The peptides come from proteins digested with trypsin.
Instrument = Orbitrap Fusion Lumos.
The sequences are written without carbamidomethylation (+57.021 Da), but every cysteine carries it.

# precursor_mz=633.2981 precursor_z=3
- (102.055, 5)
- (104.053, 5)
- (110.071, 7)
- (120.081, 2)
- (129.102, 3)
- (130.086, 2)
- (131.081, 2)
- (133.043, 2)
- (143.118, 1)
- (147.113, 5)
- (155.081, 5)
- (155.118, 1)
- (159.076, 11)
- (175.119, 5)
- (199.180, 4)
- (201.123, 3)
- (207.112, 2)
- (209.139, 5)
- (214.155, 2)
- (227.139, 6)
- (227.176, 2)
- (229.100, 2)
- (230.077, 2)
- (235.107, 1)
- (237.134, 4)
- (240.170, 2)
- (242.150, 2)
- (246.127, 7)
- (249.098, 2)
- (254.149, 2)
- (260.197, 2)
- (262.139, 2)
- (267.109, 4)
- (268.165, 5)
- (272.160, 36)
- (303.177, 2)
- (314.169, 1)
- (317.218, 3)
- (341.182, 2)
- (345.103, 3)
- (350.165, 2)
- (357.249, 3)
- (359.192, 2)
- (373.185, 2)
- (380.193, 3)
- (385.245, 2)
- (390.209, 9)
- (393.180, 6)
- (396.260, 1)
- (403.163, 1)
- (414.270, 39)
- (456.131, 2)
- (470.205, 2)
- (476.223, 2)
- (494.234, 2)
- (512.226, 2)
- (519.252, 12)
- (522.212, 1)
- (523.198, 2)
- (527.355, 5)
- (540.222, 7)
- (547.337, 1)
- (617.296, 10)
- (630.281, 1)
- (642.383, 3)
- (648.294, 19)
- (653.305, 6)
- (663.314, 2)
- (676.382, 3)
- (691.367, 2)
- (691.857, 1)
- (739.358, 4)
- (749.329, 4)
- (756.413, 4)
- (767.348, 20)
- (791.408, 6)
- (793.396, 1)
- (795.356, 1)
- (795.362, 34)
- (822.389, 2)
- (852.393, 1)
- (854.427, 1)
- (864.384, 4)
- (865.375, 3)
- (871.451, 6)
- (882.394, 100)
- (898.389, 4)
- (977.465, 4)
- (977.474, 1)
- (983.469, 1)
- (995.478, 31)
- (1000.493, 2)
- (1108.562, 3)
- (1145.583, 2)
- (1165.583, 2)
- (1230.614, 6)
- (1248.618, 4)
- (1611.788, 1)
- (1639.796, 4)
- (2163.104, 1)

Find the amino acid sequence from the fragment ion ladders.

Precursor at m/z 633.2981 and 3+, hence neutral mass 1896.872 Da.

y fragments, read from the C-terminus, starting with one water and one proton (19.018):
y1 147.113: +128.095 = K
y2 260.197: +113.084 = L/I
y3 317.218: +57.021 = G
y4 414.270: +97.052 = P
y5 527.355: +113.085 = L/I
y6 642.383: +115.028 = D
y8 871.451: +229.068 = a gap consistent with D + N
y9 1000.493: +129.042 = E
Remainder from the last y ion to MH+: 897.39 = an unresolved gap

Starting from a proton (1.007), the b series reads from the N-terminus:
b(n) 403.163: +402.156 = an unresolved gap
b(n) 540.222: +137.059 = H
b(n) 653.305: +113.083 = L/I
b(n) 767.348: +114.043 = N
b(n) 898.389: +131.041 = M

From these steps alone: [402.156 Da]HLNME[229.068 Da]DLPGLK. L = Leu or Ile.

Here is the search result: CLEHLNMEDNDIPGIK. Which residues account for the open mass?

402.156: C[Carbamidomethyl]LE, 402.157 by calculation
229.068: DN, 229.070 by calculation
Total: 1896.871 Da calculated, 1896.872 Da from the precursor.

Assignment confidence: almost certain
Annotated peaks: imm. E at 102.055, imm. M at 104.053, imm. H at 110.071, y1-H2O at 129.102, y1-NH3 at 130.086, a1 at 133.043, y1 at 147.113, a2 at 246.127, y2 at 260.197, internal IPG at 268.165, y3 at 317.218, internal DND at 345.103, internal LEH at 380.193, y4-H2O at 396.260, b3 at 403.163, y4 at 414.270, internal EHLN at 494.234, a4 at 512.226, b4-H2O at 522.212, y5 at 527.355, b4 at 540.222, y6 at 642.383, b5 at 653.305, y13-H2O 2+ at 739.358, b6 at 767.348, y8-NH3 at 854.427, y8 at 871.451, b7 at 898.389, y9-NH3 at 983.469, y9 at 1000.493